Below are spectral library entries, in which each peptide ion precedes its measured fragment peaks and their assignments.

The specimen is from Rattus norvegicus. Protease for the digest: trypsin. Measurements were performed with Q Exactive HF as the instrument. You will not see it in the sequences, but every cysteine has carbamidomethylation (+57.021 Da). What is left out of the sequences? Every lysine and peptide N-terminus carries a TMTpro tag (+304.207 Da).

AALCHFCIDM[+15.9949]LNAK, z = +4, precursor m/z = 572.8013
<pre>
• 110.071;26 <immonium H>
• 120.081;6 <immonium F>
• 136.076;9
• 158.092;2
• 182.045;3
• 199.071;2
• 230.170;5
• 233.180;2
• 263.070;4 <int. DM[+15.9949]>
• 305.214;9 <intact tag>
• 308.106;2 <int. FC>
• 323.225;6
• 348.257;3 <a1>
• 376.252;5 <b1>
• 388.288;5
• 389.149;3 <int. CID>
• 440.283;3
• 447.288;12 <b2>
• 451.320;40 <y1>
• 519.346;4
• 522.357;30 <y2>
• 532.342;3
• 560.373;12 <b3>
• 564.404;9
• 590.383;5
• 602.345;3
• 619.373;16 <y3-NH3>
• 629.395;3
• 636.400;15 <y3>
• 647.369;4
• 647.840;3
• 673.276;3
• 692.409;4 <a4>
• 720.403;26 <b4>
• 720.494;3
• 732.457;4 <y4-NH3>
• 766.453;4
• 797.290;2
• 829.467;8 <a5>
• 833.307;3
• 833.468;10
• 857.461;33 <b5>
• 976.536;8 <a6>
• 1004.530;28 <b6>
• 1021.556;6
• 1053.553;5
• 1073.552;15
• 1136.565;21 <a7>
• 1144.714;8
• 1147.536;2
• 1164.560;59 <b7>
• 1186.635;7
• 1237.555;5
• 1249.649;9 <a8>
• 1277.645;13 <b8>
• 1374.656;2 <b9-H2O>
• 1392.672;100 <b9>
• 1461.692;2
• 1475.709;11 <b10-CH4SO>
• 1539.705;21 <b10>
• 1542.788;6
• 1555.789;4
• 1560.801;13
• 1657.815;3
</pre>
Posterior probability: 0.99

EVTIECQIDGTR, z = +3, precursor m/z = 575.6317
<pre>
• 110.071;6
• 116.016;2
• 147.076;3
• 158.092;4 <y1-NH3>
• 159.092;2
• 167.093;2
• 175.119;12 <y1>
• 178.065;6
• 181.061;3
• 187.144;4 <int. TI-CO>
• 197.129;3 <int. TI-H2O>
• 215.139;3 <int. TI>
• 230.170;3
• 243.134;2 <int. IE>
• 244.075;3
• 254.125;3
• 272.069;9
• 289.097;9 <int. CQ>
• 290.084;3
• 305.215;5 <intact tag>
• 309.119;3
• 316.162;3 <y3-NH3>
• 323.225;5
• 333.188;60 <y3>
• 400.127;4
• 406.262;3 <a1>
• 431.188;4 <y4-NH3>
• 434.257;39 <b1>
• 440.283;4
• 448.215;34 <y4>
• 451.320;3
• 505.331;6 <a2>
• 520.305;2
• 533.326;43 <b2>
• 561.299;35 <y5>
• 590.347;12
• 590.384;2
• 606.378;5 <a3>
• 616.363;64 <b3-H2O>
• 623.404;2
• 634.373;100 <b3>
• 672.329;5 <y6-NH3>
• 673.333;8
• 689.358;26 <y6>
• 702.455;3
• 703.429;3
• 719.463;7 <a4>
• 729.447;11 <b4-H2O>
• 747.457;12 <b4>
• 748.460;19
• 832.368;2 <y7-NH3>
• 833.366;4
• 849.389;9 <y7>
• 850.391;14
• 851.390;20
• 876.499;9 <b5>
• 877.502;17
• 961.422;4
• 962.418;8
• 978.432;5 <y8>
• 979.434;11
• 980.433;18
• 1037.533;2
• 1092.516;5
</pre>
Posterior probability: 0.99